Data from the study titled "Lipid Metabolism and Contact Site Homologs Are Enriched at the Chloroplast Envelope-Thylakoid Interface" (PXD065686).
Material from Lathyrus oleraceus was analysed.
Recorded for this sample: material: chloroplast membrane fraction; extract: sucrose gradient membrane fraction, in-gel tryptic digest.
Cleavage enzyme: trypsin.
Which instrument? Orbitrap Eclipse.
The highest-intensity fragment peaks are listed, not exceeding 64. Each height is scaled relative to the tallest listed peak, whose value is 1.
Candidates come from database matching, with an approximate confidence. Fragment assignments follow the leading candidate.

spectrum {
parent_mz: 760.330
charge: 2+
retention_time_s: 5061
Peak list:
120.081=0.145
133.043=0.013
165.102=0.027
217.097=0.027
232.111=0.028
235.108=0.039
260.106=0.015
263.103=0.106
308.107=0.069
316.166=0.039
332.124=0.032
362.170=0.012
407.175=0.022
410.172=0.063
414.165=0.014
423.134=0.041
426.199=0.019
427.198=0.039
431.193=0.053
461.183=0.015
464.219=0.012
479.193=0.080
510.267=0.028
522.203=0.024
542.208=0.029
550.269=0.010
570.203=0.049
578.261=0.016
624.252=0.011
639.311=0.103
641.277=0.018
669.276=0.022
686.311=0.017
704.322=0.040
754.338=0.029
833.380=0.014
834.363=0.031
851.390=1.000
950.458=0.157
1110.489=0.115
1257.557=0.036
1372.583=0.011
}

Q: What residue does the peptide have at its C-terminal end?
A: Phenylalanine (F).

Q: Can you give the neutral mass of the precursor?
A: First m/z − 1.00728, then × 2: 1518.645 Da.

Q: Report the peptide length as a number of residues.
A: A total of 12 residues.

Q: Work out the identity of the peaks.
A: 510.267 y4, 639.311 y5 +E, 754.338 y6 +D, 851.390 y7 +P, 426.199 y7²⁺, 950.458 y8 +V, 1110.489 y9 +C[Carbamidomethyl], 1257.557 y10 +F, 1372.583 y11 +D, 263.103 b2 +FD, 410.172 b3 +F, 570.203 b4 +C[Carbamidomethyl], 669.276 b5 +V, 833.380 y7-H2O, 834.363 y7-NH3, 235.108 a2, 542.208 a4, 641.277 a5, 232.111 internal C[Carbamidomethyl]V-CO, 260.106 internal C[Carbamidomethyl]V, 308.107 internal FC[Carbamidomethyl], 407.175 internal FC[Carbamidomethyl]V, 423.134 internal DFC[Carbamidomethyl], 522.203 internal DFC[Carbamidomethyl]V, 686.311 internal PDETSR, 120.081 immonium F, 133.043 immonium C(cam)

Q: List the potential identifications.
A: FDFC[Carbamidomethyl]VPDETSRF 99%

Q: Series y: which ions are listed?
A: y4, y5, y6, y7, y8, y9, y10 and y11.

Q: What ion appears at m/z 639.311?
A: What appears at m/z 639.311 is y5, namely the last 5 residues (ETSRF), charge 1+.

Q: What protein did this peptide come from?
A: Plastid division regulator MinE (KIW84_023729, A0A9D5BC48, Pisum sativum), residues 222 to 233.